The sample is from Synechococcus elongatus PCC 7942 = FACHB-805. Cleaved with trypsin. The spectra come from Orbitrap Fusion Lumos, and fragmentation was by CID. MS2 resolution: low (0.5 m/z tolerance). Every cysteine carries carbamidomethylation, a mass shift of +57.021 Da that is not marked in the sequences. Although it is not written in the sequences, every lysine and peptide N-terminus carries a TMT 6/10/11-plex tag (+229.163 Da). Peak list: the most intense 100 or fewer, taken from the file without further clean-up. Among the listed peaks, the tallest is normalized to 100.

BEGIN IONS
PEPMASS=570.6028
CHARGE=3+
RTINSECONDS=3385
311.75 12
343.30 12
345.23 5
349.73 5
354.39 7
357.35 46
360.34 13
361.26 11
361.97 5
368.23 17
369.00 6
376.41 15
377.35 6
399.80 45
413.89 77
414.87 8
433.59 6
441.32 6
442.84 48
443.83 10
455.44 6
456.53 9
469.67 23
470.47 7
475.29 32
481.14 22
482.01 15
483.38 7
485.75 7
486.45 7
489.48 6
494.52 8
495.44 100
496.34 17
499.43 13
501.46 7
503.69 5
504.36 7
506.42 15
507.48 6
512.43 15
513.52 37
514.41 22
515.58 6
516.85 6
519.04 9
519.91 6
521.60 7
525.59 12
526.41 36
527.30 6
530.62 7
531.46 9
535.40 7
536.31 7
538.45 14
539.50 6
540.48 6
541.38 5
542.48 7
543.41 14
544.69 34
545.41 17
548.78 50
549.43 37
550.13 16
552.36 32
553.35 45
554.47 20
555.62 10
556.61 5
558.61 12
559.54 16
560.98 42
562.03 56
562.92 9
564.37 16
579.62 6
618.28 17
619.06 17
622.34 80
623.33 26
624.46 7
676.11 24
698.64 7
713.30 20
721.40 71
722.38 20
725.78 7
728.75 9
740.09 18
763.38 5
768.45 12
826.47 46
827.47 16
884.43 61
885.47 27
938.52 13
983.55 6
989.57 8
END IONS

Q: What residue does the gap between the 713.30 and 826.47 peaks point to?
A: Delta = 113.17; match: leucine or isoleucine (L/I) (residue mass 113.08).

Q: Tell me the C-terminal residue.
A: R, arginine.

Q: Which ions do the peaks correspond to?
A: 360.34 (y3), 475.29 (y4), 622.34 (y5), 311.75 (y5(2+)), 721.40 (y6), 884.43 (y7), 442.84 (y7(2+)), 499.43 (y8(2+)), 553.35 (b3), 713.30 (b4), 357.35 (b4(2+)), 826.47 (b5), 413.89 (b5(2+)), 989.57 (b6), 495.44 (b6(2+)), 544.69 (b7(2+)), 618.28 (b8(2+)), 676.11 (b9(2+)), 740.09 (b10(2+)), 768.45 (b11(2+)), 554.47 (b3 13C), 623.33 (y5 13C), 722.38 (y6 13C), 827.47 (b5 13C), 885.47 (y7 13C)

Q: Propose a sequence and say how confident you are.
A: HADCIYVM[+15.9949]DQGR (0.99)

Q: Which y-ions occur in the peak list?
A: y3, y4, y5, y6, y7 and y8.

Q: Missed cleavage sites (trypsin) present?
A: None present.

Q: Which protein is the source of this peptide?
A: ATPase (Synpcc7942_2109, Q31LD0), residues 547 to 558; it is shared, with other genes numbering 1.